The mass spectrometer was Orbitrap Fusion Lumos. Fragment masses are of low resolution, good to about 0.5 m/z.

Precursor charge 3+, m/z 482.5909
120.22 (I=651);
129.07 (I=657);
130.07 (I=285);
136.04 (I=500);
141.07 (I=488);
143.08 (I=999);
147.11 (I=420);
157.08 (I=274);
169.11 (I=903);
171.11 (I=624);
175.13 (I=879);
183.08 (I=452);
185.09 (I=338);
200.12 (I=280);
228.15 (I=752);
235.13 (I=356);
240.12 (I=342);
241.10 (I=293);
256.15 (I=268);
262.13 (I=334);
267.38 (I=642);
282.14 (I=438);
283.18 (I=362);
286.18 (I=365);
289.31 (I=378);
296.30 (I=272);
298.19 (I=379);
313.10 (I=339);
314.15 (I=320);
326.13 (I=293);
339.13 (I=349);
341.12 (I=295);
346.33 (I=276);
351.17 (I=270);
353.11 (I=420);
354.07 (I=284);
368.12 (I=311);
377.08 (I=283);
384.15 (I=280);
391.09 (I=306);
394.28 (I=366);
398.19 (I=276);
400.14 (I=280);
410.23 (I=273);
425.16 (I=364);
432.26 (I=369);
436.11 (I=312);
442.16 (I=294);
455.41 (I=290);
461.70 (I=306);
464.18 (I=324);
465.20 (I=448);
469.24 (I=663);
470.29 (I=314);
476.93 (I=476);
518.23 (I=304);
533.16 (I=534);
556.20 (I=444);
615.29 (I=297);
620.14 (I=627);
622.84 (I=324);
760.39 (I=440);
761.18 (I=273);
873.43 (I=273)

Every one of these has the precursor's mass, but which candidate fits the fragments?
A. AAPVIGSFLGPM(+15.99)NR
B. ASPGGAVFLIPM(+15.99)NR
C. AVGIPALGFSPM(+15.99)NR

AVGIPALGFSPM(+15.99)NR, labeled C.

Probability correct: 99%
Identified fragments:
120.22 → imm. F
143.08 → a2
157.08 → y1-H2O
171.11 → b2
175.13 → y1
200.12 → a3
228.15 → b3
289.31 → y2
341.12 → b4
384.15 → y6++
410.23 → a5
436.11 → y3
469.24 → y8++
476.93 → precursor-H2O+++
533.16 → y4
620.14 → y5